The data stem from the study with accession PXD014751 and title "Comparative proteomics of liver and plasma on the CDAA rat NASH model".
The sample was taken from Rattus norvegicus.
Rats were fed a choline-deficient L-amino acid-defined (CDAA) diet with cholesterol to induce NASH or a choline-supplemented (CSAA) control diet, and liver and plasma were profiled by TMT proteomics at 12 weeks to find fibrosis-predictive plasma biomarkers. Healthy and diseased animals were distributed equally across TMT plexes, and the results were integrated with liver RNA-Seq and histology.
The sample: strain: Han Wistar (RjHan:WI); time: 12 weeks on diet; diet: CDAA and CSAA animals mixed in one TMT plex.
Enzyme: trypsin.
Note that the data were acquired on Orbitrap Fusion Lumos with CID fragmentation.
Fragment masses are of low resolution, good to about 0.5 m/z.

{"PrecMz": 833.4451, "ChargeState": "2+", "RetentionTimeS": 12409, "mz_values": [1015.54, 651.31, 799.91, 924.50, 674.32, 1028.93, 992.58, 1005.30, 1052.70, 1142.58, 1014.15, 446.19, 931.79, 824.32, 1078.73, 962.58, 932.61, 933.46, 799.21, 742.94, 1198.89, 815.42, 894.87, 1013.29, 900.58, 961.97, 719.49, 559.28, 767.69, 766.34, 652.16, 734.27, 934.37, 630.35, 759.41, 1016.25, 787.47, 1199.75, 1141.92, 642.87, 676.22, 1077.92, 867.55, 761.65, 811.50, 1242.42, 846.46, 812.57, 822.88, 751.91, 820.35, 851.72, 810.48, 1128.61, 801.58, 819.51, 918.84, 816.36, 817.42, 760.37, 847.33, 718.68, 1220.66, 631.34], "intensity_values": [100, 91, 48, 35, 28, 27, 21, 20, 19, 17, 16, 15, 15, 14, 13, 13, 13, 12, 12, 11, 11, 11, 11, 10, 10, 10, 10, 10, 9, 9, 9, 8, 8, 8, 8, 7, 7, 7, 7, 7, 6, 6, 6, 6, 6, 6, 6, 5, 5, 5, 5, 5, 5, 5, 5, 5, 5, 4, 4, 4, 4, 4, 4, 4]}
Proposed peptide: [+229.1629]-SELDLLDIRAEY [99%]
PTMs: a TMT 6/10/11-plex tag on the N-terminus
Cleavages seen: 8 of 11
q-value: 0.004
Termini: one end was not made by the enzyme
Stretches of unproven order: S1-E2, R9-E11
Matched peaks: 446.19: b2 | 559.28: b3 | 651.31: y5 | 652.16: y5 13C | 674.32: b4 | 742.94: b11^2 | 759.41: a5 | 766.34: y6 | 787.47: b5 | 824.32: p-H2O^2 | 900.58: b6 | 992.58: y8 | 1015.54: b7 | 1128.61: b8 | 1220.66: y10